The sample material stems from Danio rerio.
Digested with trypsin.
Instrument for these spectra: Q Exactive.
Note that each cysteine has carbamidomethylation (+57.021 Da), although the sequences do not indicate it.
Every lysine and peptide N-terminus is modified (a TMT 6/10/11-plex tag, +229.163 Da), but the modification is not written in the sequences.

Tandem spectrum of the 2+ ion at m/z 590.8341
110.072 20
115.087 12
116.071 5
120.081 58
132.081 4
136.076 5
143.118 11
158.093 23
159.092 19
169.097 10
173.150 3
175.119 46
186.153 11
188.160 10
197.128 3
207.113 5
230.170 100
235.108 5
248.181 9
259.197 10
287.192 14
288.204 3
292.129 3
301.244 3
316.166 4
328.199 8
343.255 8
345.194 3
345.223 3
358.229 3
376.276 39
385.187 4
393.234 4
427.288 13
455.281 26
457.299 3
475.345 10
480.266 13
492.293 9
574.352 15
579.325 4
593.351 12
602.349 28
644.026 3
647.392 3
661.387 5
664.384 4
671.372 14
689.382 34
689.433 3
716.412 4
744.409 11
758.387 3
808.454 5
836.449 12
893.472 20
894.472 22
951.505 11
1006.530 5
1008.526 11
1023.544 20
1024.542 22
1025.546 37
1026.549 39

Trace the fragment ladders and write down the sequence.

The precursor ion (m/z 590.8341, charge 2+) has a neutral mass of 1179.654 Da.

We read the y series from the C-terminus, starting from water plus a proton (19.018):
y1 175.119: +156.101 = R
y2 288.204: +113.085 = L/I
y3 345.223: +57.019 = G
y4 492.293: +147.070 = F
y5 579.325: +87.032 = S
Whole peptide (MH+) minus the last y ion: 601.34 = possibly W + W, after taking off the terminal +229.16

Series: b; read from: N-terminus; start: a proton (1.007):
b1 287.192: +286.185 = G with the terminal +229.16
b3 455.281: +168.089 = perhaps A + P (order unknown)
b4 602.349: +147.068 = F
b5 689.382: +87.033 = S
b6 836.449: +147.067 = F
b7 893.472: +57.023 = G
Gap from the last b ion to MH+ - H2O: 269.18 = perhaps L/I + R (order unknown)

The steps fix G<168.089>FSFGLR, where a mass stands for residues that they leave open. L is written for L/I.

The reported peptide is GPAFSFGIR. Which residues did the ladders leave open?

PA accounts for the 168.089 gap (calc. 168.090).
Whole peptide: calculated 1179.660 Da, measured 1179.654.

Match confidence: 99%
Identified fragments:
immonium F 120.081
y1-NH3 158.093
y1 175.119
tag ion 230.170
a1 259.197
b1 287.192
y2 288.204
internal SFG 292.129
internal PAF 316.166
y3-NH3 328.199
y3 345.223
a3 427.288
b3 455.281
y4 492.293
a4 574.352
y5 579.325
b4 602.349
a5 661.387
b5-H2O 671.372
b5 689.382
a6 808.454
b6 836.449
b7 893.472
b7 13C 894.472